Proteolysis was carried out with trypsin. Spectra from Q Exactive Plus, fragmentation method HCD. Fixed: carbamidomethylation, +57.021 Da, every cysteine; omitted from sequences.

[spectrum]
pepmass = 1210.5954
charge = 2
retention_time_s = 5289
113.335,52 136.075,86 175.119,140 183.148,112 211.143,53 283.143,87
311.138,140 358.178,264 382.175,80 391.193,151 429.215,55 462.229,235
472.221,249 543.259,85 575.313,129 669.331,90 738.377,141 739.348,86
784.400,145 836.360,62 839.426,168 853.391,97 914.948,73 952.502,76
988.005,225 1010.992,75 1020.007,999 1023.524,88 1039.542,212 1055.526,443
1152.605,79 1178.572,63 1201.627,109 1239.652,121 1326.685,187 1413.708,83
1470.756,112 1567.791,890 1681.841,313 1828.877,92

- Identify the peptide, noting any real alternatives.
  1. YFAPIM[Oxidation]NPGSSSLSLTYLASER (confidence 99%)

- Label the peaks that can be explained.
  136.075,Y immonium
175.119,y_1
183.148,int. PI-CO
211.143,int. PI
283.143,a_2
311.138,b_2
358.178,int. PIM[Oxidation]
382.175,b_3
391.193,y_3
429.215,int. APIM[Oxidation]
462.229,y_4
472.221,int. PIM[Oxidation]N
575.313,y_5
738.377,y_6
739.348,b_6
784.400,y_15++
836.360,b_7-NH3
839.426,y_7
853.391,b_7
914.948,y_17++
952.502,y_8
988.005,y_19-CH4SO++
1010.992,y_19-H2O++
1020.007,y_19++
1023.524,y_20-CH4SO++
1039.542,y_9
1055.526,y_20++
1239.652,y_11
1326.685,y_12
1413.708,y_13
1470.756,y_14
1567.791,y_15
1681.841,y_16
1828.877,y_17

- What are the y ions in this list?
  y1, y3, y4, y5, y6, y7, y8, y9, y11, y12, y13, y14, y15, y16, y17, y19 and y20.